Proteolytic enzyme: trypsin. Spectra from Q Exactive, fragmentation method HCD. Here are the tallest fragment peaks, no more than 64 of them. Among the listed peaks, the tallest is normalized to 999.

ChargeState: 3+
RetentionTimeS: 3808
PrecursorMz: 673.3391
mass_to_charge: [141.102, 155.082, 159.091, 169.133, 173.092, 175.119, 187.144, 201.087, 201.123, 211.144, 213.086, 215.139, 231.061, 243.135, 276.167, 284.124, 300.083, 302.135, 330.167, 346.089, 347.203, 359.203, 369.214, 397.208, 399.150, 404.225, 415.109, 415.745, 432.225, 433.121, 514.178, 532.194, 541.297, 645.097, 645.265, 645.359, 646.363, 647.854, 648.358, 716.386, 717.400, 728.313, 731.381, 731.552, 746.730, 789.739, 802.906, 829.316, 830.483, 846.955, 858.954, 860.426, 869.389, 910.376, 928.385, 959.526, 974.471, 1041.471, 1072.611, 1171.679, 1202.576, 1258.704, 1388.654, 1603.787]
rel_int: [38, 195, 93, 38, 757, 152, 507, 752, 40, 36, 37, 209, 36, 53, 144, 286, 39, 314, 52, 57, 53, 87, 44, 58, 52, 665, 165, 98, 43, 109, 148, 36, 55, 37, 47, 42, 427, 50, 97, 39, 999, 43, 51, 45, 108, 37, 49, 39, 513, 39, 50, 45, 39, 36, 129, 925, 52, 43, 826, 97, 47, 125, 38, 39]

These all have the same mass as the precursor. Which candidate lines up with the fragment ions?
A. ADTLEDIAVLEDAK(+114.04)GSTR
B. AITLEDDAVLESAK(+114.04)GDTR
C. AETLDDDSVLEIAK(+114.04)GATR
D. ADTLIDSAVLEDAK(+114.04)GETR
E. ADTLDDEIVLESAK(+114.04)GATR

C = AETLDDDSVLEIAK(+114.04)GATR.

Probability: 99%
Fragment assignments: 175.12: y1, 276.17: y2, 347.20: y3, 404.23: y4, 646.36: y5, 717.40: y6, 359.20: y6^2, 830.48: y7, 415.75: y7^2, 959.53: y8, 1072.61: y9, 1171.68: y10, 1258.70: y11, 1603.79: y14, 201.09: b2, 302.14: b3, 284.12: b3-H2O, 397.21: b4-H2O, 829.32: b8-H2O, 928.39: b9-H2O, 1041.47: b10-H2O, 173.09: a2, 187.14: internal TL-CO, 215.14: internal TL, 231.06: internal DD, 243.14: internal LE, 330.17: internal TLD, 346.09: internal DDD, 433.12: internal DDDS